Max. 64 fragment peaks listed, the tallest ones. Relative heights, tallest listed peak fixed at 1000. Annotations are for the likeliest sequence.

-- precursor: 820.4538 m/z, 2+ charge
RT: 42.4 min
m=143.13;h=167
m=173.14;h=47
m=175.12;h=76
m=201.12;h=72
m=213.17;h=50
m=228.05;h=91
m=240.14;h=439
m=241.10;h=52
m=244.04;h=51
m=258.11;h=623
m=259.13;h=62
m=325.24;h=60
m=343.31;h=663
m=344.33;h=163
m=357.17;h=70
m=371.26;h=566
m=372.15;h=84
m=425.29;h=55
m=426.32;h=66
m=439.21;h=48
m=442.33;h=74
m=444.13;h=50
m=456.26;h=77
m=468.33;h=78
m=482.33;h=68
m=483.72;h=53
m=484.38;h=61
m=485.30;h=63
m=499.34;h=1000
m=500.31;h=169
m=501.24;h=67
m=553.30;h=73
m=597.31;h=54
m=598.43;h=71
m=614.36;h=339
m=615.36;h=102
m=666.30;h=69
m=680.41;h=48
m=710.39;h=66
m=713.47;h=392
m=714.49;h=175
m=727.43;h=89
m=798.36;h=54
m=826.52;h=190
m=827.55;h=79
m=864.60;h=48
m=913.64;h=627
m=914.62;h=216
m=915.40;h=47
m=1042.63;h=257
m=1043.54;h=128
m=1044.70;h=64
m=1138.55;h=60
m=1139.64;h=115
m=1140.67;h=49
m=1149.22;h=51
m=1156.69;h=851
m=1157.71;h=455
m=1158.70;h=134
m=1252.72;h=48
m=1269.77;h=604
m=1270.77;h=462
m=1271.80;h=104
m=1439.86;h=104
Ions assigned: 173.14 is a_2, 175.12 is y_1, 201.12 is b_2, 240.14 is b_3-H2O, 258.11 is b_3, 343.31 is a_4, 371.26 is b_4, 372.15 is b_4 13C, 425.29 is y_4-NH3, 442.33 is y_4, 482.33 is y_5-NH3, 484.38 is b_5, 499.34 is y_5, 500.31 is y_5 13C, 597.31 is y_6-NH3, 598.43 is b_6, 614.36 is y_6, 615.36 is y_6 13C, 710.39 is b_7-NH3, 713.47 is y_7, 714.49 is y_7 13C, 727.43 is b_7, 826.52 is y_8, 827.55 is y_8 13C, 913.64 is y_9, 914.62 is y_9 13C, 1042.63 is y_10, 1043.54 is y_10 13C, 1139.64 is y_11-NH3, 1140.67 is y_11-NH3 13C, 1156.69 is y_11, 1157.71 is y_11 13C, 1252.72 is y_12-NH3, 1269.77 is y_12, 1270.77 is y_12 13C, 1439.86 is y_14
Possible identities:
#1 ISGIINESIVDGPGIR: 99%
Mods: none
Molecular formula: C71H122N20O24
Matched intensity: 82%
Backbone bonds with an ion: 12 of 15
Measured neutral mass: 1638.893 Da
Stretches of unproven order: I1-S2, P13-I15

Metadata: Sample details: organism: Ruminiclostridium cellulolyticum + Desulfovibrio vulgaris + Methanospirillum hungatei + Methanosaeta concilii; strain: H10 + Hildenborough + JF-1 + GP6; material: cells (quad-culture cell pellet); medium: modified VM medium with 10 g/L cellulose. Protease for the digest: trypsin. Acquisition details: instrument LTQ Orbitrap Elite, fragmentation HCD. Fragment masses are of low resolution, good to about 0.5 m/z.